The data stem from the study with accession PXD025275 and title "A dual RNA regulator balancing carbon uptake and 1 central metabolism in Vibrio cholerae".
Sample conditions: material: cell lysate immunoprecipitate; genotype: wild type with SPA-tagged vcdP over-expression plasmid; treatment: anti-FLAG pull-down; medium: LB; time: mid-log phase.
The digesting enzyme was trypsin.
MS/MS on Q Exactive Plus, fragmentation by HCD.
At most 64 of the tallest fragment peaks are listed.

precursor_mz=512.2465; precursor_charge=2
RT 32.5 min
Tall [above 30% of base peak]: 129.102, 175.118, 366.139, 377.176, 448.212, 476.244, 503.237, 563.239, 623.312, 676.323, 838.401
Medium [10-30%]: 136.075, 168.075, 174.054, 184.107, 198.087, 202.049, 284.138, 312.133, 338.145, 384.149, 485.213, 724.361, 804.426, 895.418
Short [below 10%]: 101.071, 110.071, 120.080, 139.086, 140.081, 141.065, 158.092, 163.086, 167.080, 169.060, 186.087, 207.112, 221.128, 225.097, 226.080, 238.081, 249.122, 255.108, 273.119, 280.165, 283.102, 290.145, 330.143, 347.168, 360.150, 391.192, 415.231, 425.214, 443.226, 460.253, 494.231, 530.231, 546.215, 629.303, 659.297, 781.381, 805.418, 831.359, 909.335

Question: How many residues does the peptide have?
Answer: 10 residues in total.

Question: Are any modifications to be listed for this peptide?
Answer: No, none to report.

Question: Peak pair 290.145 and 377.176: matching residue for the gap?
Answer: Peak-to-peak difference 87.031; matches serine (S), residue mass 87.032.

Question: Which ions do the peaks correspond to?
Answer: y1 +R 175.118, y2 +D 290.145, y3 +S 377.176, y4 +V 476.244, y5 +F 623.312, y6 +T 724.361, y7 +G 781.381, y7²⁺ 391.192, y8 +G 838.401, y9 +G 895.418, y9²⁺ 448.212, b2 +QG 186.087, y2-NH3 273.119, y3-NH3 360.150, b2-H2O 168.075, b2-NH3 169.060, b3-H2O 225.097, b3-NH3 226.080, b4-NH3 283.102, b5-NH3 384.149, b6-H2O 530.231, b7-H2O 629.303, b9-H2O 831.359, a1 101.071, a2 158.092, parent-H2O²⁺ 503.237, internal TF-CO 221.128, internal TF 249.122, immonium F 120.080

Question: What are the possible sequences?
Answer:
- QGGGTFVSDR, probability 99%

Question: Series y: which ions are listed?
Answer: y1, y2, y3, y4, y5, y6, y7, y8 and y9.